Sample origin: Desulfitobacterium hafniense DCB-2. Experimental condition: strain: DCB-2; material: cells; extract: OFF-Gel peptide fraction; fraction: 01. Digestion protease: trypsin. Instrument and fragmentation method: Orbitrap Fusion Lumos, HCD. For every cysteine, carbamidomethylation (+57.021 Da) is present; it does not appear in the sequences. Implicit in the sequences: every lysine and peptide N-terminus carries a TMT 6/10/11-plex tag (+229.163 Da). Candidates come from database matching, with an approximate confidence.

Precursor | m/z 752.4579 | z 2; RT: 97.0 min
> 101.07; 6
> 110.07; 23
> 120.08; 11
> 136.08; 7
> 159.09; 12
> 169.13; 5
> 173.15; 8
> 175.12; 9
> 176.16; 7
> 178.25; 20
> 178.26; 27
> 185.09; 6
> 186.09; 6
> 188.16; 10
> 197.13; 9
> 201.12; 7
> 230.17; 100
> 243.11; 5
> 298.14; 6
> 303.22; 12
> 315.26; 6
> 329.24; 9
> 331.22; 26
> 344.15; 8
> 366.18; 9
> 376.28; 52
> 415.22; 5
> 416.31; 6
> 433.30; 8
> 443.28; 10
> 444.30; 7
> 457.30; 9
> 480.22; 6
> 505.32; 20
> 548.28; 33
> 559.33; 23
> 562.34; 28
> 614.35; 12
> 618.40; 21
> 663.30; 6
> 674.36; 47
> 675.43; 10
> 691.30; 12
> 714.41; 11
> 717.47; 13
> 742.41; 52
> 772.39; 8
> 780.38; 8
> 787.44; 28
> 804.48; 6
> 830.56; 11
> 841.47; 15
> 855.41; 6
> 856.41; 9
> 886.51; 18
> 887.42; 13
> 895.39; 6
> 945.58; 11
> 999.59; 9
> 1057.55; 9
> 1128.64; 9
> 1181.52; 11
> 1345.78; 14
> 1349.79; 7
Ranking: {"TIN(+0.98)DLVLEK": 0.99}
Modifications: deamidation on N3; Calculated mass: 1502.8962 Da; Error: +3.4 ppm; Explained intensity: 45%; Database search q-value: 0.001; Organism: Desulfitobacterium hafniense; Neutral mass: 1502.901 Da; Order not shown by the fragments: none
Annotation: 230.17 (cleaved tag) | 303.22 (a1) | 331.22 (b1) | 344.15 (int(IN(+0.98)D)) | 376.28 (y1) | 416.31 (a2) | 444.30 (b2) | 505.32 (y2) | 559.33 (b3) | 618.40 (y3) | 674.36 (b4) | 717.47 (y4) | 787.44 (b5) | 830.56 (y5) | 886.51 (b6) | 945.58 (y6) | 999.59 (b7) | 1128.64 (b8)